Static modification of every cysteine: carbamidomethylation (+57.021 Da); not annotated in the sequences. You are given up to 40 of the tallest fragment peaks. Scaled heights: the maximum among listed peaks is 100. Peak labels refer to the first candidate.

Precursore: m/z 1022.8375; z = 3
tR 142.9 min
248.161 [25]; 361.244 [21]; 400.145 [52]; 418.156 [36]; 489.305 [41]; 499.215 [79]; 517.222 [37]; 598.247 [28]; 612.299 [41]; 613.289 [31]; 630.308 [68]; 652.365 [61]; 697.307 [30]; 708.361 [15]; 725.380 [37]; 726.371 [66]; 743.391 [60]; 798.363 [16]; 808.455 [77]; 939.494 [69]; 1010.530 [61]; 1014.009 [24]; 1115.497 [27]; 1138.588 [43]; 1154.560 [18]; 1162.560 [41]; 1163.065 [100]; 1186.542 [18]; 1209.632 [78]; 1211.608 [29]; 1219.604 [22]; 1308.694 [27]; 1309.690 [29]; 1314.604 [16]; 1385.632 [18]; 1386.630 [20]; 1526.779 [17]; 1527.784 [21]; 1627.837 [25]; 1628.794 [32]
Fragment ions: 248.161 [y2] | 361.244 [y3] | 489.305 [y5] | 652.365 [y6] | 808.455 [y8] | 939.494 [y9] | 1010.530 [y10] | 1209.632 [y12] | 1308.694 [y13] | 1526.779 [y15] | 1162.560 [y23++] | 418.156 [b4] | 517.222 [b5] | 630.308 [b6] | 743.391 [b7] | 400.145 [b4-H2O] | 499.215 [b5-H2O] | 612.299 [b6-H2O] | 613.289 [b6-NH3] | 725.380 [b7-H2O] | 726.371 [b7-NH3] | 598.247 [int PSNPSD] | 1163.065 [y23++ 13C] | 1309.690 [y13 13C] | 1527.784 [y15 13C]
Likeliest peptide: DSNTVLLPSNPSDVTSMVAQAMGVYGALTK
Probability correct: 0.99
Lower-ranked matches: n/a
Molecular formula: C131H216N34O46S2
Calculated monoisotopic mass: 3065.5049 Da
Bond coverage: 14 of 29
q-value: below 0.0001

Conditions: Organism: Cricetulus griseus. Sample details: strain: CHO-K1 (monoclonal antibody producing); material: cells; medium: SFM-II; treatment: temperature shift to 31 °C. For digestion, trypsin was used. Instrument = Orbitrap Eclipse; fragmentation = HCD.